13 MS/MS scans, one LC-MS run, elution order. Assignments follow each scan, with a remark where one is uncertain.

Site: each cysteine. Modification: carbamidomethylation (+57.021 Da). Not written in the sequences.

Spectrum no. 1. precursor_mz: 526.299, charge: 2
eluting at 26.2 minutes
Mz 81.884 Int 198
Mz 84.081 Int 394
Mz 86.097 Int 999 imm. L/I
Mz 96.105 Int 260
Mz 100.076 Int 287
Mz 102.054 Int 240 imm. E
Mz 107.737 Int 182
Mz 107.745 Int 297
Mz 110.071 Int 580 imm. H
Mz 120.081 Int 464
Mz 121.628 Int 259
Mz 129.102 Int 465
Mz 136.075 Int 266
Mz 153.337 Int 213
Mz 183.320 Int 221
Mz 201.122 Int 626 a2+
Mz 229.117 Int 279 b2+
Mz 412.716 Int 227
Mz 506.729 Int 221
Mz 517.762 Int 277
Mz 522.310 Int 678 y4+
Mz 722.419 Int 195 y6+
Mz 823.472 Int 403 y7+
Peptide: VETSIPHLR
Certainty: very likely, 90%
Modifications: none
Organism: Aspergillus brasiliensis
Residues whose order the peaks leave open: V1-E2, S4-I5, P6-R9

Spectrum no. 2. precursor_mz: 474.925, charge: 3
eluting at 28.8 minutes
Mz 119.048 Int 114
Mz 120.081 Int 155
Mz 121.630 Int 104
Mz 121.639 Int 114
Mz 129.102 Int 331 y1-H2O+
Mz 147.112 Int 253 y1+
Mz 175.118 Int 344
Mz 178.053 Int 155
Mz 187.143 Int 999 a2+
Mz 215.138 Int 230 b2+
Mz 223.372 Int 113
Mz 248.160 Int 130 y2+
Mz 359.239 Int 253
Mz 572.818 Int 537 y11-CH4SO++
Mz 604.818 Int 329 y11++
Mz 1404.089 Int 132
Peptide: TLTIRDTGIGM(+15.99)TK
Certainty: very likely, 90%
Modifications: oxidation on M11
Organism: Aspergillus brasiliensis
Residues whose order the peaks leave open: T1-L2, T3-M11

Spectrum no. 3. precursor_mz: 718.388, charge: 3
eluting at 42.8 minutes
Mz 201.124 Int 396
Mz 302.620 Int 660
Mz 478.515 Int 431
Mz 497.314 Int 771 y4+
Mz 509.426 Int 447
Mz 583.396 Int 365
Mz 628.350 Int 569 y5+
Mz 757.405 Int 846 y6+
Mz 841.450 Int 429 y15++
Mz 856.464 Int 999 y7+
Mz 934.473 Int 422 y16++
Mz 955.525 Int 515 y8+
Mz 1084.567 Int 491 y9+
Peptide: ATIWAGKNQVEVVEMPKPR
Certainty: very likely, 90%
Modifications: none
Organism: Aspergillus brasiliensis
Residues whose order the peaks leave open: A1-I3, A5-V10, P16-R19

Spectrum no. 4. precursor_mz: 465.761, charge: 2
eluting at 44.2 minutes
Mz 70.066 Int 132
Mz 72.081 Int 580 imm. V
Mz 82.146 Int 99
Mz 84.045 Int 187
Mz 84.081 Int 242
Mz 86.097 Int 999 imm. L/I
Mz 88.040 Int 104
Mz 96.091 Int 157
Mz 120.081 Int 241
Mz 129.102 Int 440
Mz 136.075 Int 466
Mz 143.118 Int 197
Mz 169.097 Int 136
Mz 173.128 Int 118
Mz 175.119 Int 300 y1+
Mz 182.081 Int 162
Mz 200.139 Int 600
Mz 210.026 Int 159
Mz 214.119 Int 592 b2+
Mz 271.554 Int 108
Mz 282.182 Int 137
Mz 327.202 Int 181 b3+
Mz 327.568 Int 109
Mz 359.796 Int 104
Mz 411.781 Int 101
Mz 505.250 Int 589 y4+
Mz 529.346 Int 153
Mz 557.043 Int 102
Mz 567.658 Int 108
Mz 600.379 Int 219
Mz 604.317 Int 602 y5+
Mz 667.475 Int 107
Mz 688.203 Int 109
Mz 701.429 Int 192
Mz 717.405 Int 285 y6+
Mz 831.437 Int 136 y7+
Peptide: VNLVGSWR
Certainty: near certain, 99%
Modifications: none
Organism: Aspergillus brasiliensis
Residues whose order the peaks leave open: G5-W7

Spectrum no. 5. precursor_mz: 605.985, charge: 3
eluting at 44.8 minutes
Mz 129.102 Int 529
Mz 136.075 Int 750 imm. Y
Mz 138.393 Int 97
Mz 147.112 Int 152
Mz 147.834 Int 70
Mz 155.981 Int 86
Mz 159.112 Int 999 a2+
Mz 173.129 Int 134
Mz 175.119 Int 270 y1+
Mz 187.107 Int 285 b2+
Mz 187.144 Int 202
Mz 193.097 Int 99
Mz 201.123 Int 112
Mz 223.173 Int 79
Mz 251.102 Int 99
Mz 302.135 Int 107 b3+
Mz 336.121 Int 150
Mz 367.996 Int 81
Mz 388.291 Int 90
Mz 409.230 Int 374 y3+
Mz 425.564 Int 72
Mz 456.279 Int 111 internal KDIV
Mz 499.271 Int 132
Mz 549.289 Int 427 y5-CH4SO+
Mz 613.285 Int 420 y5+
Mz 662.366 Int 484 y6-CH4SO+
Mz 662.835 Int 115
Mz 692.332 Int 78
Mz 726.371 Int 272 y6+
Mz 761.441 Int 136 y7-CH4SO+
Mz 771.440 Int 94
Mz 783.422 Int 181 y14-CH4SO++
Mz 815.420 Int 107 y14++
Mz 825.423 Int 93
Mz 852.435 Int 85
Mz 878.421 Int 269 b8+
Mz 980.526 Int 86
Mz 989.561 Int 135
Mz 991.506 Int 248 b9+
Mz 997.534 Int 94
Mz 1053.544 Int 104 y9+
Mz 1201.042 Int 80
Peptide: SVDYGIKDIVIGM(+15.99)PHR
Certainty: near certain, 99%
Modifications: oxidation on M13
Organism: Aspergillus brasiliensis
Residues whose order the peaks leave open: S1-V2, Y4-K7, G12-M13, P14-H15

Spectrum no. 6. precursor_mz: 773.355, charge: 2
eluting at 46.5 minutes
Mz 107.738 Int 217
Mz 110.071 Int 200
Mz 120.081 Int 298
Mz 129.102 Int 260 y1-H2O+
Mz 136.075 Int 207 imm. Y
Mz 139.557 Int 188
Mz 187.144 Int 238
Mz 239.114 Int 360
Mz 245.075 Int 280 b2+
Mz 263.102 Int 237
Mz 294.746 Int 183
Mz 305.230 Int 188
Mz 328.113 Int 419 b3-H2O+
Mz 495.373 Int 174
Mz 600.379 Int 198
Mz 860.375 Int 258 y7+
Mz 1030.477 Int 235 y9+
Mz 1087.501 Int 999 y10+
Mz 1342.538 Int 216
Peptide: EDTIGGLGQDSYYK
Certainty: very likely, 90%
Modifications: none
Organism: Aspergillus brasiliensis
Residues whose order the peaks leave open: E1-D2, T3-I4, G6-L7, G8-K14

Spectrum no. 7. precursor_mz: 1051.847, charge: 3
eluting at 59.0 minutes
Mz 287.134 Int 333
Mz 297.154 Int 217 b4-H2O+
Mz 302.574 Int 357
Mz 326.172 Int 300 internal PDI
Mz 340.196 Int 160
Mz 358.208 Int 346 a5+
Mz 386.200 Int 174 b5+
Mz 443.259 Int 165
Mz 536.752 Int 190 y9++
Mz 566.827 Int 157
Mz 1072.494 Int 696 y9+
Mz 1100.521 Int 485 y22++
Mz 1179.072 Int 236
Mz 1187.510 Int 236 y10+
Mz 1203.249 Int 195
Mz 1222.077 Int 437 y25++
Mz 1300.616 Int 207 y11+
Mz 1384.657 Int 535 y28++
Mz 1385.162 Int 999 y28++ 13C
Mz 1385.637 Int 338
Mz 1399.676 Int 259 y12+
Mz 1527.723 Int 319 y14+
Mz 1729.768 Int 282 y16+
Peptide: GVTGAPDISGVGGSGLVSDGAVLDGSCQTHQVR
Certainty: very likely, 90%
Modifications: only the fixed ones
Organism: Aspergillus brasiliensis
Residues whose order the peaks leave open: G1-A5, P6-I8, S9-V11, G12-V17, S18-D19, G20-A21, G25-R33

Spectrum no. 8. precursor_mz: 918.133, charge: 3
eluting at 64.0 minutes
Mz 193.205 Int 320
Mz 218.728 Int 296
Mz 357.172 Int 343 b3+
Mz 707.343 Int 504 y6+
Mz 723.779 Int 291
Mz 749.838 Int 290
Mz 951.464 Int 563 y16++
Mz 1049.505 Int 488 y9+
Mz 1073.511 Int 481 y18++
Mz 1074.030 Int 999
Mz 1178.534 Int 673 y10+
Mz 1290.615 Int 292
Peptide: VEQLHPFPWAQLKENLDSYPNAR
Certainty: toss-up, 60%

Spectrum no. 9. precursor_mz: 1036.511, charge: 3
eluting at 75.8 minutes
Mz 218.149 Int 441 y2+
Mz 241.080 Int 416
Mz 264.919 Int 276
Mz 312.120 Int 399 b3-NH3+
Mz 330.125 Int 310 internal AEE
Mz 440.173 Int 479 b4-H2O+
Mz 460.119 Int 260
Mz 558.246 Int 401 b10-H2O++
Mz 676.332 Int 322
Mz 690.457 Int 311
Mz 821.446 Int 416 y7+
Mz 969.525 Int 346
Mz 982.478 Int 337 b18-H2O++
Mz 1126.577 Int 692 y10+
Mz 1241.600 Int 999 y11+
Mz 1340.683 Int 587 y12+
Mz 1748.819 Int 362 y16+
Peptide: QAEEPLCPHALLSGYTVDGTFQQYAIAK
Certainty: toss-up, 60%

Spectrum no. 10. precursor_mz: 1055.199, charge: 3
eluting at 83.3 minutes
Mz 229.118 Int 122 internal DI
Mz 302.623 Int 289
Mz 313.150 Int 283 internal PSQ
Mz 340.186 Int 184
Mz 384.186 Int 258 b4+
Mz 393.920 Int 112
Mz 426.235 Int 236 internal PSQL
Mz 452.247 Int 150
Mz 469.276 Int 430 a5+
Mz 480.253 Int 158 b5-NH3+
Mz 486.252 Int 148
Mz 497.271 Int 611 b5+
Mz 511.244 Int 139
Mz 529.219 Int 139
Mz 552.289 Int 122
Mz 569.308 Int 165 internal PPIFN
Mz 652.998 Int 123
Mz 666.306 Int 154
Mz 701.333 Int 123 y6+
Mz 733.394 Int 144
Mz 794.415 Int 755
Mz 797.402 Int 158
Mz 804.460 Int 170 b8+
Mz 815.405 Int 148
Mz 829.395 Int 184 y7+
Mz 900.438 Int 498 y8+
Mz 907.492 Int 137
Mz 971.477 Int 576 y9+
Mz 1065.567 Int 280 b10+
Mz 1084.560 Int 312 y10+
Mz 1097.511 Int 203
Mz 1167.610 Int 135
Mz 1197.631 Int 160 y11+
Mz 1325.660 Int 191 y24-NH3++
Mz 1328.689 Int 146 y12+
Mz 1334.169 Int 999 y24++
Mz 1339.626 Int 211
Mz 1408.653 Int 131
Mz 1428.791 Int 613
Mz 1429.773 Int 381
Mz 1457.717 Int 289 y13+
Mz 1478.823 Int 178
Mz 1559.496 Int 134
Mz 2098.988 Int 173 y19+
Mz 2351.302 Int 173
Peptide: APSQLPPIFNPTSQDIEMLLAAQCHLGSK
Certainty: very likely, 90%
Modifications: only the fixed ones
Organism: Aspergillus brasiliensis
Residues whose order the peaks leave open: A1-Q4, P6-I8, F9-N10, P11-I16, C24-K29

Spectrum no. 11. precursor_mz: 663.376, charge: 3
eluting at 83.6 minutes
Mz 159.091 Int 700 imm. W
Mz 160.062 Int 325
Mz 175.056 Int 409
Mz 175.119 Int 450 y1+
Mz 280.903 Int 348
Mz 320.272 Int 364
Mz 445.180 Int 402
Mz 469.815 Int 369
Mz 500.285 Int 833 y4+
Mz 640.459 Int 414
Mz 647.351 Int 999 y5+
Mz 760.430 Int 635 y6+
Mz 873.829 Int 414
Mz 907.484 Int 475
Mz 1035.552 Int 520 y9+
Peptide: KQQGLIWVGAFIFPLDR
Certainty: very likely, 90%
Modifications: none
Organism: Aspergillus brasiliensis
Residues whose order the peaks leave open: K1-V8, G9-F11, P14-D16

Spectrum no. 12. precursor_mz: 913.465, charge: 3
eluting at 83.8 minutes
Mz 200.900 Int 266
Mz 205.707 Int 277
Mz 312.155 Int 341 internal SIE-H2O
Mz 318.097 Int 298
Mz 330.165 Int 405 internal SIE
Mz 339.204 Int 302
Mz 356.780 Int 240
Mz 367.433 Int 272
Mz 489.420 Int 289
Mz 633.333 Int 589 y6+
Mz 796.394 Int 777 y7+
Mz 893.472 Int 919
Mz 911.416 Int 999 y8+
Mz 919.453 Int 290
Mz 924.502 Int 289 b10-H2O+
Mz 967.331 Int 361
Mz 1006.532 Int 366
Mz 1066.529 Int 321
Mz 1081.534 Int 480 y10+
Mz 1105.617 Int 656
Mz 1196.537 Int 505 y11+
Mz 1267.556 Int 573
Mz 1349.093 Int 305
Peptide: ALSLGTNATLSIESLADGIDYGSTVNR
Certainty: toss-up, 60%

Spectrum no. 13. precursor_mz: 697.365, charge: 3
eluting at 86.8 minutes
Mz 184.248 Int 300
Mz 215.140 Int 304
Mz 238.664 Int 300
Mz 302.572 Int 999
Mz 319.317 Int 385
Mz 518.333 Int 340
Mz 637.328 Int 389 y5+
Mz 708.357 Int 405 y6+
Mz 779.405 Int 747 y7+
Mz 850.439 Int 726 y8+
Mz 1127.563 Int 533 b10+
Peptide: FPEVPEVSLELAAALDYAR
Certainty: very likely, 90%
Modifications: none
Organism: Aspergillus brasiliensis
Residues whose order the peaks leave open: F1-E10, L15-R19

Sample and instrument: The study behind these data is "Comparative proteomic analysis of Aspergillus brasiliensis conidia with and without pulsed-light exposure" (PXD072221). The sample material stems from Aspergillus brasiliensis CBS 101740. Conditions of this sample: strain: CBS 101740; material: conidia; treatment: untreated control; dose: 0 J/cm2. Protease for the digest: trypsin. The mass spectrometer was Q Exactive HF.